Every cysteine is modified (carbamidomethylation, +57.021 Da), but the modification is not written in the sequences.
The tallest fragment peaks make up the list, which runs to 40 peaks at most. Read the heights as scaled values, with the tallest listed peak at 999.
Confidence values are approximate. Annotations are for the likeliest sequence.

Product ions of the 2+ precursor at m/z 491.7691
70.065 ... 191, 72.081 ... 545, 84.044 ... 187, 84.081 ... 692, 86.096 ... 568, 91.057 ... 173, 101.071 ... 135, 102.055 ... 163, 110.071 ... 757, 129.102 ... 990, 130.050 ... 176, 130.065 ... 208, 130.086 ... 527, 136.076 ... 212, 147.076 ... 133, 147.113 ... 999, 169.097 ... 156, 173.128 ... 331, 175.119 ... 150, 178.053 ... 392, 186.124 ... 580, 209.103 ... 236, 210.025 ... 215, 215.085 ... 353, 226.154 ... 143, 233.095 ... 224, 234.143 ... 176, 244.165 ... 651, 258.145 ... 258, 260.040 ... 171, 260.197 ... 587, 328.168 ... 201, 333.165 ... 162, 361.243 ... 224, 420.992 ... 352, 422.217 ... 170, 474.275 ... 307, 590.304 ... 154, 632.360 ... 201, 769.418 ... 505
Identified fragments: 72.081 [Imm-V], 84.044 [Imm-E-H2O], 84.081 [Imm-K-NH3], 102.055 [Imm-E], 110.071 [Imm-H], 129.102 [y1-H2O], 130.086 [y1-NH3], 147.113 [y1], 186.124 [a2], 258.145 [y2-H2O], 333.165 [b3-H2O], 422.217 [b4], 590.304 [b6-H2O], 632.360 [y6], 769.418 [y7]
First choice: NVHAVSVEK
Est. probability: 99%
Modifications: none | Mass error: -0.7 ppm | Share of listed intensity explained: 51% | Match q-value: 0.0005 | Taxon: Mus musculus | Precursor neutral mass: 981.524 Da | Order taken from the database: N1-V2, V5-E8

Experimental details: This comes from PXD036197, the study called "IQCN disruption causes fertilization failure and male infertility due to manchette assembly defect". This sample is of Mus musculus origin. The sample: strain: C57BL/6J; material: testis; time: 8 weeks of age; extract: calmodulin immunoprecipitation eluate. Protease used: trypsin. Instrument: Q Exactive HF. Fragments with a clear isotope pattern were recalculated as singly charged ions.